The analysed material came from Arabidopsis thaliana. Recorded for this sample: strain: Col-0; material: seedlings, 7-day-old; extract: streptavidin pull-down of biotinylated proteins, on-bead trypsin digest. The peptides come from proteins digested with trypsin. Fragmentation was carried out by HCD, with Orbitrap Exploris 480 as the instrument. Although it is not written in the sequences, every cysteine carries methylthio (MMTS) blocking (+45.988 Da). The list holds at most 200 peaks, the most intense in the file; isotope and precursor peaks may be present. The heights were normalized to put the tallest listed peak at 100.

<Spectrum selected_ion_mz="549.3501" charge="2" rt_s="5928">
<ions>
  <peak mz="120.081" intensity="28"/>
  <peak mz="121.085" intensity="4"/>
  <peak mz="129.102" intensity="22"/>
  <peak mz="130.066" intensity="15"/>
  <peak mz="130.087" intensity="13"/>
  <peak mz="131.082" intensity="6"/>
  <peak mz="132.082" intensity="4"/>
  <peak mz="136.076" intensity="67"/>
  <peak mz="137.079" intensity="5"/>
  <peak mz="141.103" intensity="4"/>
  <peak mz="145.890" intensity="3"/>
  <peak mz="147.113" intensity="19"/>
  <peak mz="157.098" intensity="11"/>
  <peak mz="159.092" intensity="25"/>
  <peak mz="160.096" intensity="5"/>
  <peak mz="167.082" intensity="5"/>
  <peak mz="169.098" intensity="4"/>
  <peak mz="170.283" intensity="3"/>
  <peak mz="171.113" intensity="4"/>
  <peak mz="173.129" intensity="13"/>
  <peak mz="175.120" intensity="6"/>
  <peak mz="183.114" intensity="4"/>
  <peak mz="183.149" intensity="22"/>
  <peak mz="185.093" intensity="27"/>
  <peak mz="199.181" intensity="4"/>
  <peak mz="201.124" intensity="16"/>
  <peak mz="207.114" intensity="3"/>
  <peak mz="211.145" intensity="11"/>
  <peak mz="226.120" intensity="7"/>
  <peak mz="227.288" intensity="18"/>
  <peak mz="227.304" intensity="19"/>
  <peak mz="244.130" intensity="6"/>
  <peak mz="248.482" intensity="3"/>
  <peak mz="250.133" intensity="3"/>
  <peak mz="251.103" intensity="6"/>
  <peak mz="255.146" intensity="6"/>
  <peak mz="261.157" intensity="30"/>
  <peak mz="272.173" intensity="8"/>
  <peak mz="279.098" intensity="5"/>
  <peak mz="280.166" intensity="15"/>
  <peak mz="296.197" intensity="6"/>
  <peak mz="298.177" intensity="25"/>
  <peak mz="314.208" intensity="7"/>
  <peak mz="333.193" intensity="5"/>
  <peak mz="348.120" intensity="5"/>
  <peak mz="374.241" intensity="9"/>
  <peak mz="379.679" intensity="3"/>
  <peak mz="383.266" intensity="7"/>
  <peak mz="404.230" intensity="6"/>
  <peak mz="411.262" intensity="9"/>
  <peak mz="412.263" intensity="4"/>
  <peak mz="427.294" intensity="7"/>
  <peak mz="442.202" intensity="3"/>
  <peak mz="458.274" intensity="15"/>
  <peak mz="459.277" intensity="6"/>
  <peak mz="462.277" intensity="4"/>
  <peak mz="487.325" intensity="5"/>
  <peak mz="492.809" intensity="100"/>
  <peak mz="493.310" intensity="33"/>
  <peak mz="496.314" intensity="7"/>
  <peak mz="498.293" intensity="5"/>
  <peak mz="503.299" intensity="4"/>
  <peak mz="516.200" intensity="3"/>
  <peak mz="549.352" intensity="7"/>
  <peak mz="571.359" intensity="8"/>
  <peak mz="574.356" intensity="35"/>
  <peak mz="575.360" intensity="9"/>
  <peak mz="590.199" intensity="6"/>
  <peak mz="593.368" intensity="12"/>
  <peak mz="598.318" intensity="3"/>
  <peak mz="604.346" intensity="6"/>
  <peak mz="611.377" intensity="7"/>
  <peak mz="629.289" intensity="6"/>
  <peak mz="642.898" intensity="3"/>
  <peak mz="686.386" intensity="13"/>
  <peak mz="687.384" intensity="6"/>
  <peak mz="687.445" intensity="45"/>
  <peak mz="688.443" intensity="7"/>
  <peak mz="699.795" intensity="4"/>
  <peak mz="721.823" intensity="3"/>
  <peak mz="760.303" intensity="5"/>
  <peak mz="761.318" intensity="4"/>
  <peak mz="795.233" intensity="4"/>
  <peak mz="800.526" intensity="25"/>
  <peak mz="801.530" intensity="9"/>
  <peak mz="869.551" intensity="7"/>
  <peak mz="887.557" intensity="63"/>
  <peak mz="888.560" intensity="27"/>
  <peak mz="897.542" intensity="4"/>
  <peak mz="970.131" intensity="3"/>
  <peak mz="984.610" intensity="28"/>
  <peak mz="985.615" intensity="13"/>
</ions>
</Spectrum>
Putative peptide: IPSILSLINK
Probability: 99%
Calculated mass: 1096.6856 Da | Error: +0.0 ppm | Backbone bonds with an ion: 9 of 9 | Precursor neutral mass: 1096.686 Da | Order not shown by the fragments: none
Identified fragments:
ion	m/z
y1-H2O	129.102
y1-NH3	130.087
y1	147.113
int PS-CO	157.098
int PS-H2O	167.082
int SI-CO	173.129
int SI-H2O	183.114
a2	183.149
int PS	185.093
int SI	201.124
b2	211.145
y2-NH3	244.130
y2	261.157
b3-H2O	280.166
int SIL-H2O	296.197
b3	298.177
int SIL	314.208
y3	374.241
a4	383.266
b4	411.262
b4 iso1	412.263
int ILSL	427.294
y4	487.325
y9 2+	492.809
y9 2+ iso1	493.310
int PSILS	498.293
p 2+	549.352
y5	574.356
y5 iso1	575.360
b6-H2O	593.368
b6	611.377
y6	687.445
y6 iso1	688.443
y7	800.526
y7 iso1	801.530
y8-H2O	869.551
y8	887.557
y8 iso1	888.560
y9	984.610
y9 iso1	985.615